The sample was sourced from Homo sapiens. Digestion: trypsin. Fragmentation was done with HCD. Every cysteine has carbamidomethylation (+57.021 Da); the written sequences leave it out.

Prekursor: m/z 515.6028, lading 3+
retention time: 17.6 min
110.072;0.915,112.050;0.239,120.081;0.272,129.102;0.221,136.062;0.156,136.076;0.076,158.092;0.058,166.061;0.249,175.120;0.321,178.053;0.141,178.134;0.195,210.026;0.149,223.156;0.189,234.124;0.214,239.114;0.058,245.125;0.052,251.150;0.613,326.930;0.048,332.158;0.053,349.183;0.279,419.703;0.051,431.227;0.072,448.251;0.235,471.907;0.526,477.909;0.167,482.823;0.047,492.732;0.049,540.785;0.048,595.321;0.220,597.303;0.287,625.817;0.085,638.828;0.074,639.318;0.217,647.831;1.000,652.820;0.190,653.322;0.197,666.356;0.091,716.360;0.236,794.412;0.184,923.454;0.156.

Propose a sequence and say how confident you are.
{"LHTNREGAAFVSSR": "99%"}

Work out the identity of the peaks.
110.072 imm(H) | 120.081 imm(F) | 158.092 y1-NH3 | 175.120 y1 | 223.156 a2 | 239.114 internal HT | 245.125 y2-NH3 | 251.150 b2 | 332.158 y3-NH3 | 349.183 y3 | 431.227 y4-NH3 | 448.251 y4 | 477.909 y13 3+ | 595.321 y5 | 597.303 y11 2+ | 638.828 y12-H2O 2+ | 639.318 y12-NH3 2+ | 647.831 y12 2+ | 666.356 y6 | 716.360 y13 2+ | 794.412 y8 | 923.454 y9